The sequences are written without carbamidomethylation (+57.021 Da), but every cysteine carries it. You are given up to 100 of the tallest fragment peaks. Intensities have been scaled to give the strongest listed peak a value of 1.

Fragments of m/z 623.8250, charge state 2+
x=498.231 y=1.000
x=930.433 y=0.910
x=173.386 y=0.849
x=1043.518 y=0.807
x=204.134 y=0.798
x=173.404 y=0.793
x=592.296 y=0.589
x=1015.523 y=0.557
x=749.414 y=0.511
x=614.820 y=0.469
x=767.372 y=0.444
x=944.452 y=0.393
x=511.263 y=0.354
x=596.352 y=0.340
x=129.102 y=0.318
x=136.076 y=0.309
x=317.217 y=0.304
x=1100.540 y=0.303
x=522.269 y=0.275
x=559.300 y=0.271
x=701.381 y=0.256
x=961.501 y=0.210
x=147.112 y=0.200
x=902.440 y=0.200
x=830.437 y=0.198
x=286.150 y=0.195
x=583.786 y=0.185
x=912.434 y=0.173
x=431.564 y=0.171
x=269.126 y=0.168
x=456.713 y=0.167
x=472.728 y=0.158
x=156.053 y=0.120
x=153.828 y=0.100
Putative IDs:
* ERPDPATYIGK [99%]
Molecular formula: C55H87N15O18; Bonds covered: 7 of 10; Protein: GTPase HflX (hflX, A0A0D8FWB6); Location: 54-64; Neutral mass: 1245.635 Da
Peak assignments: 129.10 y1-H2O | 136.08 immonium Y | 147.11 y1 | 204.13 y2 | 269.13 b2-NH3 | 286.15 b2 | 317.22 y3 | 456.71 b8-H2O^2 | 498.23 b4 | 522.27 b9^2 | 559.30 y10^2 | 614.82 precursor-H2O^2 | 749.41 y7 | 767.37 b7 | 902.44 a8 | 912.43 b8-H2O | 930.43 b8 | 961.50 y9 | 1015.52 a9 | 1043.52 b9 | 1100.54 b10

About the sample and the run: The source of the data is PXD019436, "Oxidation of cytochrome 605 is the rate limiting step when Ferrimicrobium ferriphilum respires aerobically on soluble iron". The biological source of the sample is Ferrimicrobium acidiphilum DSM 19497. Recorded for this sample: run type: fraction series; strain: DSM 19497; material: cells; fraction: basic reverse phase fraction 05. Digest: trypsin. Recorded with HCD fragmentation (instrument: Orbitrap Fusion).